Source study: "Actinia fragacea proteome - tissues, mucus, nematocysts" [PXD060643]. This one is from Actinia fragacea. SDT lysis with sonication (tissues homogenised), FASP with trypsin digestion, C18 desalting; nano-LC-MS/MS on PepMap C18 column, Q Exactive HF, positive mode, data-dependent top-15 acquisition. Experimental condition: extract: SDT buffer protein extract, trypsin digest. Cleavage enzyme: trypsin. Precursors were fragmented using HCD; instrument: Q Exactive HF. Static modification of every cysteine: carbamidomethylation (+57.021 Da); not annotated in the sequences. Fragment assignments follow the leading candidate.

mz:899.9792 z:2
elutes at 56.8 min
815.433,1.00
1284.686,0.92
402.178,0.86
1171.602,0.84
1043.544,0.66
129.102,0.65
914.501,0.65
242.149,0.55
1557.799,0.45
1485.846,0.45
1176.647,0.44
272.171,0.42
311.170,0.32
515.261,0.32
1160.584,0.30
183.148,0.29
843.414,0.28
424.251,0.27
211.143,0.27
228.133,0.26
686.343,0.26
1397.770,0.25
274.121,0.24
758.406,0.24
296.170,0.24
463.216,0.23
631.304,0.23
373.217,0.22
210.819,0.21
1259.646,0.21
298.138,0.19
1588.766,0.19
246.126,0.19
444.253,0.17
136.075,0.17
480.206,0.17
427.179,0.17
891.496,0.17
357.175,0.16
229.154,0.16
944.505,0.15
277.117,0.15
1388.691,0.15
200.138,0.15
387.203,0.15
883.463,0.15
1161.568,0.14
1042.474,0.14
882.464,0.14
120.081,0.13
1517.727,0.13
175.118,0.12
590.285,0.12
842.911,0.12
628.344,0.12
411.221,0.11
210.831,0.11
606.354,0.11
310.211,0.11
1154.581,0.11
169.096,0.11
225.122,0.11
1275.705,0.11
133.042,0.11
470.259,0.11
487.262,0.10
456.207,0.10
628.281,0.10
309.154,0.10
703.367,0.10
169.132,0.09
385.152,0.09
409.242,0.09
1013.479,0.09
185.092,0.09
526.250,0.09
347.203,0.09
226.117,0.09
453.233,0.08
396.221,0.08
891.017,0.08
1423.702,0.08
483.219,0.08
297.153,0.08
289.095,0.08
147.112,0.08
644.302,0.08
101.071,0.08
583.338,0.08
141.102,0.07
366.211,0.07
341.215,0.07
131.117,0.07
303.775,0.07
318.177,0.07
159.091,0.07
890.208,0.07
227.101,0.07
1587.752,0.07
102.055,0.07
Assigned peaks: y1 (175.118), y2 (272.171), y3 (373.217), y4 (444.253), y7 (758.406), y8 (815.433), y9 (914.501), y10 (1043.544), y11 (1171.602), y12 (1284.686), y13 (1397.770), y14 (1557.799), b2 (242.149), b3 (402.178), b4 (515.261), b5 (628.344), y11-NH3 (1154.581), b2-NH3 (225.122), b3-NH3 (385.152), QEV internal (357.175), CIL internal (387.203), LQEV internal (470.259), immonium Q (101.071), immonium E (102.055), immonium C(cam) (133.042)
Call: IQCILQEVGSNIATPR
Probability: 99%
Close rivals: -
Molecular formula: C76H131N23O25S | Matched intensity: 43% | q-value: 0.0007 | Protein: Corrinoid adenosyltransferase MMAB (LOC116306016, A0A6P8J2L8) | Residues: 100-115 | Observed mass: 1797.944 Da